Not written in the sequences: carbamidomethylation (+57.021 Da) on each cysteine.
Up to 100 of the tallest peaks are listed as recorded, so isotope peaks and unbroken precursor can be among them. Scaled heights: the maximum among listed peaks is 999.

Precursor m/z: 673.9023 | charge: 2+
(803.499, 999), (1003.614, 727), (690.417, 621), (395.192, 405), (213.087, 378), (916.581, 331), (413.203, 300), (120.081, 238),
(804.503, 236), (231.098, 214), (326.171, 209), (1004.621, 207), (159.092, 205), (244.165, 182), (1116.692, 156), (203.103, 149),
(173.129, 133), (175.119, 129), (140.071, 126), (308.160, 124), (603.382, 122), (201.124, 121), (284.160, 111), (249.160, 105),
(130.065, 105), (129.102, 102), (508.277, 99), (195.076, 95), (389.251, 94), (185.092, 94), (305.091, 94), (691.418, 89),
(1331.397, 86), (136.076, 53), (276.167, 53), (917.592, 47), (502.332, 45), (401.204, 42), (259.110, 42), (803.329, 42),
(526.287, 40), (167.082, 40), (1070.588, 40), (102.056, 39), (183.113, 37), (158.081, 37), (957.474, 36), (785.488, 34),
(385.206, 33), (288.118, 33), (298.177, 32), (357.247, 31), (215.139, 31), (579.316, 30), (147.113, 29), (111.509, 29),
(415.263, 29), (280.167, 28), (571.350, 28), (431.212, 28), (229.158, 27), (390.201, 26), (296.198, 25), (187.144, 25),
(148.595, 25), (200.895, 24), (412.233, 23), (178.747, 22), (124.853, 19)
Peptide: ETISILSTIITR
Probability: 0.99
Alternative assignments: -
Modifications: none
Calculated mass: 1345.7817 Da
Error: +6.2 ppm
Share of listed intensity explained: 65%
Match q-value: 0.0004
Stretches of unproven order: E1-T2
Peak identities: 102.056: a1, 173.129: internal IS-CO, 175.119: y1, 183.113: internal IS-H2O, 187.144: internal TI-CO, 201.124: internal IS, 203.103: a2, 213.087: b2-H2O, 215.139: internal TI, 231.098: b2, 276.167: y2, 326.171: b3-H2O, 389.251: y3, 413.203: b4-H2O, 431.212: b4, 502.332: y4, 526.287: b5-H2O, 603.382: y5, 690.417: y6, 691.418: y6 isotope, 785.488: y7-H2O, 803.499: y7, 804.503: y7 isotope, 916.581: y8, 917.592: y8 isotope, 1003.614: y9, 1004.621: y9 isotope, 1116.692: y10

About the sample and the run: Sample origin: Sordaria macrospora. Sample conditions: genotype: wild type; medium: SWG medium. Proteins were subjected to digestion with trypsin. Spectra were recorded on Q Exactive HF using HCD fragmentation.